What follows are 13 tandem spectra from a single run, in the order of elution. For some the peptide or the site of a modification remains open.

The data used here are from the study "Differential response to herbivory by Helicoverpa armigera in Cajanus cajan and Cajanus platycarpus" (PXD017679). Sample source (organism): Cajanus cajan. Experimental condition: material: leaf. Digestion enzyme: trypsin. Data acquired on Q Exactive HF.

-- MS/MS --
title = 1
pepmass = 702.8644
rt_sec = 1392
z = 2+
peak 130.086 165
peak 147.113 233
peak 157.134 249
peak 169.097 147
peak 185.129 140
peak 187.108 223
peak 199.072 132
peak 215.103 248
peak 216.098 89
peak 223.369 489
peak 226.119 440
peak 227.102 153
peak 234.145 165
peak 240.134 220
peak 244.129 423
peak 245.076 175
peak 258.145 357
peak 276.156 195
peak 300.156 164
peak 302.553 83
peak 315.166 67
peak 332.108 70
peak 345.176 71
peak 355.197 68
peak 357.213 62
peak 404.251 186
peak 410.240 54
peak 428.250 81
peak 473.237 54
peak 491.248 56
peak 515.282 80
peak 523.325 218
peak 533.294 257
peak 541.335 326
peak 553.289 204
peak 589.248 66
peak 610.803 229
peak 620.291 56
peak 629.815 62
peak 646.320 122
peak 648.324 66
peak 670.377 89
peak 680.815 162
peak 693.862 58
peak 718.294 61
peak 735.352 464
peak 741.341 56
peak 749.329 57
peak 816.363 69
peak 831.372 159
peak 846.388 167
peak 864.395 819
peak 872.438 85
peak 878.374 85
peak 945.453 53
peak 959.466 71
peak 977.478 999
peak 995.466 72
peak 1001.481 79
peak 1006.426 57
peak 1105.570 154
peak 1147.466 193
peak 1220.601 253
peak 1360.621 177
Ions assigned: none
ID: unidentified

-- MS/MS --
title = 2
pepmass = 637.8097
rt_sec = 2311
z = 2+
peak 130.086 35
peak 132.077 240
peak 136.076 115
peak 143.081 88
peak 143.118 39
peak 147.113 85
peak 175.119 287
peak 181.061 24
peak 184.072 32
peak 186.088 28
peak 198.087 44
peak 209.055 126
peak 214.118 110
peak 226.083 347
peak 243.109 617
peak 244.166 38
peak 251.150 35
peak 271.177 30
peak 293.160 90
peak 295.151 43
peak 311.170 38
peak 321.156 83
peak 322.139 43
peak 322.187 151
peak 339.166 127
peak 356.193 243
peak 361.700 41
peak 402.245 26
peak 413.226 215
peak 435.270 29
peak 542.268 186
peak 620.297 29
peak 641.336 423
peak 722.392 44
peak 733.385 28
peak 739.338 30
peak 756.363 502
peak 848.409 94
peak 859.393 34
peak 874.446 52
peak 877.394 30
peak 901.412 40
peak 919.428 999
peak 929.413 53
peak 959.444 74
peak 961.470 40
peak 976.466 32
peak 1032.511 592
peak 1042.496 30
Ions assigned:
m/z 175.119: y1 +R
m/z 413.226: y3 +TH
m/z 542.268: y4 +E
m/z 641.336: y5 +V
m/z 756.363: y6 +N[+0.9840]
m/z 919.428: y7 +Y
m/z 1032.511: y8 +L
m/z 243.109: b2 +NQ
m/z 356.193: b3 +L
m/z 295.151: y2-NH3
m/z 739.338: y6-NH3
m/z 901.412: y7-H2O
m/z 226.083: b2-NH3
m/z 339.166: b3-NH3
m/z 136.076: imm(Y)
ID: NQLYN[+0.9840]VETHR
Probability: 99%

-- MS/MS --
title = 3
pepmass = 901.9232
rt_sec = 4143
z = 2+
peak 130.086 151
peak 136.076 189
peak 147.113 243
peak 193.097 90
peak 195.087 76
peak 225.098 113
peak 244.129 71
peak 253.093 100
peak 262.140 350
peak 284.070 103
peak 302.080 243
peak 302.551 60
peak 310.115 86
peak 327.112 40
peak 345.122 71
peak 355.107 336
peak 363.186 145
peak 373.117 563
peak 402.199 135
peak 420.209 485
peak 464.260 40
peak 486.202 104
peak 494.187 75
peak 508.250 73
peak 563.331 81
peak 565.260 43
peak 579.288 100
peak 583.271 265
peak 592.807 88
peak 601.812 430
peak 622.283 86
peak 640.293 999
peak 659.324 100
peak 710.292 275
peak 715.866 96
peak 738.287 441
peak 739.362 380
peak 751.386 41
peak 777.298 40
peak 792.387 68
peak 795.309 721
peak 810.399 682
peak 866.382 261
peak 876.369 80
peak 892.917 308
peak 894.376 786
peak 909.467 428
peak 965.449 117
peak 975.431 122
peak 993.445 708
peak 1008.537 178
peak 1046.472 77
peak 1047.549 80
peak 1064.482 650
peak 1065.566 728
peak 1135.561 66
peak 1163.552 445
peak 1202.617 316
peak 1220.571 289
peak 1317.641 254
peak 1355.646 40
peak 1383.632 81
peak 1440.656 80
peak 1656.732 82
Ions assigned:
m/z 147.113: y1 +K
m/z 262.140: y2 +D
m/z 363.186: y3 +T
m/z 420.209: y4 +G
m/z 583.271: y5 +Y
m/z 640.293: y6 +G
m/z 739.362: y7 +V
m/z 810.399: y8 +A
m/z 909.467: y9 +V
m/z 1008.537: y10 +V
m/z 1065.566: y11 +G
m/z 1202.617: y12 +H
m/z 601.812: y12++
m/z 1317.641: y13 +D
m/z 659.324: y13++
m/z 715.866: y14++ +L
m/z 751.386: y15++ +A
m/z 302.080: b3 +C[+39.9949]GT
m/z 373.117: b4 +A
m/z 486.202: b5 +L
m/z 738.287: b7 +DH
m/z 795.309: b8 +G
m/z 894.376: b9 +V
m/z 993.445: b10 +V
m/z 1064.482: b11 +A
m/z 1163.552: b12 +V
m/z 1220.571: b13 +G
m/z 1383.632: b14 +Y
m/z 1440.656: b15 +G
m/z 1656.732: b17 +TD
m/z 130.086: y1-NH3
m/z 244.129: y2-H2O
m/z 402.199: y4-H2O
m/z 565.260: y5-H2O
m/z 622.283: y6-H2O
m/z 792.387: y8-H2O
m/z 1047.549: y11-H2O
m/z 592.807: y12-H2O++
m/z 284.070: b3-H2O
m/z 355.107: b4-H2O
m/z 777.298: b8-H2O
m/z 876.369: b9-H2O
m/z 975.431: b10-H2O
m/z 1046.472: b11-H2O
m/z 345.122: a4
m/z 710.292: a7
m/z 866.382: a9
m/z 965.449: a10
m/z 1135.561: a12
m/z 1355.646: a14
m/z 892.917: precursor-H2O++
m/z 195.087: int HG
m/z 225.098: int DH-CO
m/z 253.093: int DH
m/z 310.115: int DHG
m/z 136.076: imm(Y)
ID: C[+39.9949]GTALDHGVVAVGYGTDK
Probability: 70%
Could also be: something else (prob. 30%)

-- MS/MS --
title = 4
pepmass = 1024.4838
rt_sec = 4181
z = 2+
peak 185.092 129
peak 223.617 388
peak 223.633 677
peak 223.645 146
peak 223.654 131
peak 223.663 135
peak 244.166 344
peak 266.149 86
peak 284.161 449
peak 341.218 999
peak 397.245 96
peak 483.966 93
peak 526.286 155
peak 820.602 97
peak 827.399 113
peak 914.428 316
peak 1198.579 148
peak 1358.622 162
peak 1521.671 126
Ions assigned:
m/z 244.166: y2 +PK
m/z 341.218: y3 +P
m/z 827.399: y7
m/z 914.428: y8 +S
m/z 1198.579: y12
m/z 1521.671: y14 +YC[+57.0215]
m/z 185.092: b2 +SP
m/z 284.161: b3 +V
m/z 397.245: b4 +L
m/z 526.286: b5 +E
m/z 266.149: b3-H2O
ID: SPVLEYC[+57.0215]GGAVSPEMEPPK with an M+1 precursor
Probability: 99%

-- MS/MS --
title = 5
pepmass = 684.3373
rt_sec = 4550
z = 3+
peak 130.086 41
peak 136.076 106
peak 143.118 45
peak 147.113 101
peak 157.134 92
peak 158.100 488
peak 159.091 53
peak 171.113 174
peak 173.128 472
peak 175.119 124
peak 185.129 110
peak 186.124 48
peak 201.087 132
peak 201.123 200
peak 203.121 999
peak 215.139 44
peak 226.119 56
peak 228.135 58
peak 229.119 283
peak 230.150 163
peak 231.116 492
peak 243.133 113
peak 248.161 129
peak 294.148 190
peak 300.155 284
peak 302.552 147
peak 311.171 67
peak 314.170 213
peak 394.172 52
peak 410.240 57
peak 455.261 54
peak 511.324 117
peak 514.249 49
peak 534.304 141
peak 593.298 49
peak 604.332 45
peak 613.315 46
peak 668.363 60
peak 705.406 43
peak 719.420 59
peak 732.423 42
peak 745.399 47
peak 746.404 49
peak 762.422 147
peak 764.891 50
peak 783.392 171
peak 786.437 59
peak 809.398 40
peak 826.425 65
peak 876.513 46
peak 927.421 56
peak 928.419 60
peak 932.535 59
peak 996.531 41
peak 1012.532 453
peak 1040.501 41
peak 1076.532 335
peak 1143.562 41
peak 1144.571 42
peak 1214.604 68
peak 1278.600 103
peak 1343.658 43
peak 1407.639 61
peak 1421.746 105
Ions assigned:
m/z 147.113: y1 +K
m/z 294.148: y2 +M[+15.9949]
m/z 593.298: y5 +ALD
m/z 1076.532: y9
m/z 1278.600: y11 +AM
m/z 1407.639: y12 +E
m/z 231.116: b2 +MV
m/z 130.086: y1-NH3
m/z 230.150: y2-CH4SO
m/z 786.437: y7-CH4SO
m/z 1012.532: y9-CH4SO
m/z 1214.604: y11-CH4SO
m/z 1343.658: y12-CH4SO
m/z 203.121: a2
m/z 300.155: int VEA
m/z 314.170: int EAL
m/z 668.363: int PEKEAL
ID: MVVEALEAMPEKEALDM[+15.9949]K with an M+1 precursor
Probability: 80%
Could also be: something else (prob. 20%)

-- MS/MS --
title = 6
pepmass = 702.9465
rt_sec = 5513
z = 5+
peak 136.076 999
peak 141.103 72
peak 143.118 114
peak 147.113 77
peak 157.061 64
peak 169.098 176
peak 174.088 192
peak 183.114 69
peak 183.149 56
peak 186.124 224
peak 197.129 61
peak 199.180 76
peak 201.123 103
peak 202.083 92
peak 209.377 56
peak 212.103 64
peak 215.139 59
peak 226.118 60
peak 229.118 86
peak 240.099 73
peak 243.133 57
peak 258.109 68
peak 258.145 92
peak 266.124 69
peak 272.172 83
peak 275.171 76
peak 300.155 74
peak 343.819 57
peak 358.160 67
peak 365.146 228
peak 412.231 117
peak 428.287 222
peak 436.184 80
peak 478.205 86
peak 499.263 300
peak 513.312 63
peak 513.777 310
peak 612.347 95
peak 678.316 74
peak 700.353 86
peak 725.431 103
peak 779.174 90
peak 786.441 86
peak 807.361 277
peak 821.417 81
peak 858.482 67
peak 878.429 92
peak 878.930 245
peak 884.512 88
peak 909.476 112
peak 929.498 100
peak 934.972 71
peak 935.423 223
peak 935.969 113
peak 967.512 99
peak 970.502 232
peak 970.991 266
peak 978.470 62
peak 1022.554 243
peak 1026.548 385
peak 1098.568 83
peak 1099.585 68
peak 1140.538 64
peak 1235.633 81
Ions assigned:
m/z 147.113: y1 +K
m/z 275.171: y2 +Q
m/z 412.231: y3 +H
m/z 499.263: y4 +S
m/z 612.347: y5 +L
m/z 725.431: y6 +L
m/z 1235.633: y10
m/z 878.429: y14++
m/z 934.972: y15++ +L
m/z 202.083: b2 +NS
m/z 365.146: b3 +Y
m/z 436.184: b4 +A
m/z 258.145: y2-NH3
m/z 174.088: a2
m/z 300.155: int ALD
m/z 358.160: int DIE
m/z 478.205: int PHNE
m/z 136.076: imm(Y)
m/z 878.930: y14++ iso1
ID: NSYAVPHNESIEQVALDIEYQHNMLLSHQK with an M+3 precursor
Probability: 85%
Could also be: something else (prob. 15%)

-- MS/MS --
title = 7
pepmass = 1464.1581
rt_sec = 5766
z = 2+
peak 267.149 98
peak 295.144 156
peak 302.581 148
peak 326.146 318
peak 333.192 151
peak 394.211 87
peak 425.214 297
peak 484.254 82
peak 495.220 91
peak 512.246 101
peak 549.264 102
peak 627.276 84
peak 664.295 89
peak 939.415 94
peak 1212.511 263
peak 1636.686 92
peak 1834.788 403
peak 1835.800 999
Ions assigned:
m/z 333.192: y2 +WK
m/z 549.264: y4 +SE
m/z 664.295: y5 +D
m/z 939.415: y7 +FQ
m/z 1212.511: y10 +GSE
m/z 1636.686: y13 +NFY
m/z 1834.788: y15 +PT
m/z 295.144: b2 +FF
m/z 394.211: b3 +V
m/z 267.149: a2
m/z 326.146: int PNN
m/z 425.214: int PNNV
m/z 1835.800: y15 iso1
ID: FFVADSPNNVPTNFYGSEFQDSEWK with an M+2 precursor
Probability: 90%

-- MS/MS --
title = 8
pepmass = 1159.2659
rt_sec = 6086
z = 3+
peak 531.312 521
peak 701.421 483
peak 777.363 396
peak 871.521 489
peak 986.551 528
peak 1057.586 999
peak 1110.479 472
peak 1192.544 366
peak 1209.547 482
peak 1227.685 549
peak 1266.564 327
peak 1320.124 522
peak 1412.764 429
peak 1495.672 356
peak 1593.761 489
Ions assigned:
m/z 531.312: y5
m/z 701.421: y7 +GL
m/z 871.521: y9 +AV
m/z 986.551: y10 +N[+0.9840]
m/z 1057.586: y11 +A
m/z 1227.685: y13 +GI
m/z 1412.764: y15 +GQ
m/z 1110.479: b10
m/z 1209.547: b11 +V
m/z 1266.564: b12 +G
m/z 1593.761: b15 +VEV
m/z 1192.544: b11-NH3
ID: TPGHPENFETVGVEVTTGPLGQGIAN[+0.9840]AVGLALAEK with an M+1 precursor
Probability: 90%

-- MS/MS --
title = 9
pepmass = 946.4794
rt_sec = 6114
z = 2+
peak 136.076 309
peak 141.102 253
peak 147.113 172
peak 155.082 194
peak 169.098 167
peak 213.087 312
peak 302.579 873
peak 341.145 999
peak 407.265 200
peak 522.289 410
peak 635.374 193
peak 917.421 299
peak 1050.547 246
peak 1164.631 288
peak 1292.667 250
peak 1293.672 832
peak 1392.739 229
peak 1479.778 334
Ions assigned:
m/z 147.113: y1 +K
m/z 407.265: y3 +FL
m/z 522.289: y4 +D
m/z 635.374: y5 +L
m/z 1050.547: y9
m/z 1292.667: y11 +EL
m/z 169.098: b2 +AP
m/z 141.102: a2
m/z 341.145: int PDQ
m/z 1293.672: y11 iso1
ID: APDQSVELTNEALDFLK with an M+2 precursor
Probability: 90%

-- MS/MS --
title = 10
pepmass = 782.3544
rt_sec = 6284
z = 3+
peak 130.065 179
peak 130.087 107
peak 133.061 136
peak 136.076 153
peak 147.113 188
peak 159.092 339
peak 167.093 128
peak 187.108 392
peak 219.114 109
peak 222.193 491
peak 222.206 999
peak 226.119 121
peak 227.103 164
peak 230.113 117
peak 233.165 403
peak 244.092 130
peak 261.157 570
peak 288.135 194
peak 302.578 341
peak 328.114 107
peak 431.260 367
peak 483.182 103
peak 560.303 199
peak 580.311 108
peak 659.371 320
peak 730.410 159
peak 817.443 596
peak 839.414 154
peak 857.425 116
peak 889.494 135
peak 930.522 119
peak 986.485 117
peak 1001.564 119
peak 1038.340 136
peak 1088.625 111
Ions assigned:
m/z 147.113: y1 +K
m/z 261.157: y2 +N
m/z 431.260: y4 +GI
m/z 560.303: y5 +E
m/z 659.371: y6 +V
m/z 730.410: y7 +A
m/z 817.443: y8 +S
m/z 930.522: y9 +I
m/z 1001.564: y10 +A
m/z 244.092: b2 +DQ
m/z 1038.340: b9
m/z 130.087: y1-NH3
m/z 219.114: int AF
m/z 159.092: imm(W)
ID: DQGSC[+57.0215]GSC[+57.0215]WAFSAISAVEGINK with an M+1 precursor
Probability: 99%

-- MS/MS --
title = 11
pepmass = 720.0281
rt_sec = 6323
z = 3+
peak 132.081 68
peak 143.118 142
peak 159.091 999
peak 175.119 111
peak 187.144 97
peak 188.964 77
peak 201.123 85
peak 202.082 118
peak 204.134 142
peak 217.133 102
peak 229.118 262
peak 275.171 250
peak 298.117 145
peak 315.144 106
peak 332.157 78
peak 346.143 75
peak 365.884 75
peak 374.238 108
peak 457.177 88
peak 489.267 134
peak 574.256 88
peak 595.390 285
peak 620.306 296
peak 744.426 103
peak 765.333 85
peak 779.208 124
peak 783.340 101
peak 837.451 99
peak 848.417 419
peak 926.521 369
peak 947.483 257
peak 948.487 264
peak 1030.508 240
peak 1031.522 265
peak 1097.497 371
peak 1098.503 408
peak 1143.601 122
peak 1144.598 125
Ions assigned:
m/z 204.134: y2 +GK
m/z 275.171: y3 +A
m/z 374.238: y4 +V
m/z 489.267: y5 +D
m/z 620.306: y6 +M
m/z 848.417: y8 +EV
m/z 947.483: y9 +V
m/z 783.340: b7
m/z 1097.497: b10 +LSN
m/z 765.333: b7-H2O
m/z 332.157: int PFS
m/z 346.143: int VMD
m/z 948.487: y9 iso1
m/z 1098.503: b10 iso1
ID: EGQHPFSLSNIVEVMDVAGK with an M+1 precursor
Probability: 90%

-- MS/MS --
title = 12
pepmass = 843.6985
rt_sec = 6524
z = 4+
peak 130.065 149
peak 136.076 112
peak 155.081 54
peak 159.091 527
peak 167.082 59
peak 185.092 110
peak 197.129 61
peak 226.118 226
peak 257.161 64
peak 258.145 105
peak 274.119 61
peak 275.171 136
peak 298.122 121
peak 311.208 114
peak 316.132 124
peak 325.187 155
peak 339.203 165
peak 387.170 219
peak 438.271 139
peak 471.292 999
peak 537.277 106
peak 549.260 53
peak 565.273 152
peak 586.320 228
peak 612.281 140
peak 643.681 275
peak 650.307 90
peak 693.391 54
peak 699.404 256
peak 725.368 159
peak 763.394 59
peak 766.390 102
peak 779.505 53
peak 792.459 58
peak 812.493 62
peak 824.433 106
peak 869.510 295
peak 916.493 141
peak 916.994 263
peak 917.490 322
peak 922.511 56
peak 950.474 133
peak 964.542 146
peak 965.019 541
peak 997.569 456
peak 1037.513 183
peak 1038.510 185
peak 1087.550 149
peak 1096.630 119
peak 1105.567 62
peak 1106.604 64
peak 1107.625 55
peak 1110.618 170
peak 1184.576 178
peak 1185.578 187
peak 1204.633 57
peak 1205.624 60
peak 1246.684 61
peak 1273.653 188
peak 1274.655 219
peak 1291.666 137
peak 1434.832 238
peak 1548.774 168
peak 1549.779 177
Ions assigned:
m/z 275.171: y2 +QK
m/z 471.292: y4 +PV
m/z 586.320: y5 +D
m/z 699.404: y6 +L
m/z 812.493: y7 +L
m/z 869.510: y8 +G
m/z 997.569: y10 +GA
m/z 1096.630: y11 +V
m/z 1434.832: y15
m/z 565.273: b5
m/z 917.490: b9
m/z 1105.567: b11 +TS
m/z 1204.633: b12 +V
m/z 1291.666: b13 +S
m/z 1548.774: b15 +WA
m/z 257.161: y2-H2O
m/z 258.145: y2-NH3
m/z 1087.550: b11-H2O
m/z 1273.653: b13-H2O
m/z 537.277: a5
m/z 155.081: int PG
m/z 167.082: int PS-H2O
m/z 185.092: int PS
m/z 197.129: int PV
m/z 226.118: int APG
m/z 274.119: int SW
m/z 298.122: int PSM-H2O
m/z 316.132: int PSM
m/z 325.187: int PVQ
m/z 339.203: int PGAL
m/z 387.170: int APSM
m/z 438.271: int PGALV
m/z 159.091: imm(W)
m/z 1274.655: b13-H2O iso1
m/z 1549.779: b15 iso1
ID: IDQAHPVGVTSVSWAPSMAPGALVGAGLLDPVQK with an M+3 precursor
Probability: 90%

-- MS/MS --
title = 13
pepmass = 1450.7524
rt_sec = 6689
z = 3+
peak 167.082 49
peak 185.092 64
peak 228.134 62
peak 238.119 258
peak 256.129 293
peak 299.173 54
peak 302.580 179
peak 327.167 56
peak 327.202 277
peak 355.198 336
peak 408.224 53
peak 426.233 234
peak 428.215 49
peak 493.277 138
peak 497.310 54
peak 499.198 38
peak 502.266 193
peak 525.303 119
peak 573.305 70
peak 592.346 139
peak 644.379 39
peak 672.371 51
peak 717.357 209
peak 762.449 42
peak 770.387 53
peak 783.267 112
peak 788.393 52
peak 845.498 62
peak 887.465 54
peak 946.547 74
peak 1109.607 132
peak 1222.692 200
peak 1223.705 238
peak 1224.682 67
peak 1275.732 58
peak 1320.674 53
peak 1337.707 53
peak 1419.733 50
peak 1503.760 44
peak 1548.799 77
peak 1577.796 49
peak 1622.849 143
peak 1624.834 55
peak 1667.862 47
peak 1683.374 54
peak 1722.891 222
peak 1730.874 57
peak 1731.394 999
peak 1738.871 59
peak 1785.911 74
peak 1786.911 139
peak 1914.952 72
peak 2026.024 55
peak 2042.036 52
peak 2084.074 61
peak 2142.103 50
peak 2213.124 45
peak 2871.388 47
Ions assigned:
m/z 845.498: y7
m/z 946.547: y8 +T
m/z 1109.607: y9 +Y
m/z 1222.692: y10 +I
m/z 1337.707: y11 +D
m/z 1622.849: y14 +GDI
m/z 1785.911: y15 +Y
m/z 1914.952: y16 +Q[+0.9840]
m/z 2142.103: y18 +VQ
m/z 2213.124: y19 +A
m/z 1577.796: y28++
m/z 1731.394: y31++ +PPI
m/z 355.198: b4
m/z 426.233: b5 +A
m/z 525.303: b6 +V
m/z 672.371: b7 +F
m/z 887.465: b9 +SQ
m/z 1548.799: y13-NH3
m/z 1786.911: y32-NH3++
m/z 408.224: b5-H2O
m/z 327.202: a4
m/z 497.310: a6
m/z 644.379: a7
m/z 167.082: int PS-H2O
m/z 185.092: int PS
m/z 228.134: int QV
m/z 238.119: int PSA-H2O
m/z 256.129: int PSA
m/z 299.173: int IGQ
m/z 428.215: int EQAV
m/z 493.277: int PPIGQ
m/z 502.266: int PSAVF
m/z 592.346: int PPIGQV
m/z 1223.705: y10 iso1
ID: AVPSAVFSQPPIGQVGLTEEQAVQQ[+0.9840]YGDIDIYTANFRPLK with an M+2 precursor
Probability: 45%
Could also be: AVPSAVFSQPPIGQVGLTEEQAVQQYGDIDIYTANFRPLK with an M+3 precursor (prob. 35%); something else (prob. 20%)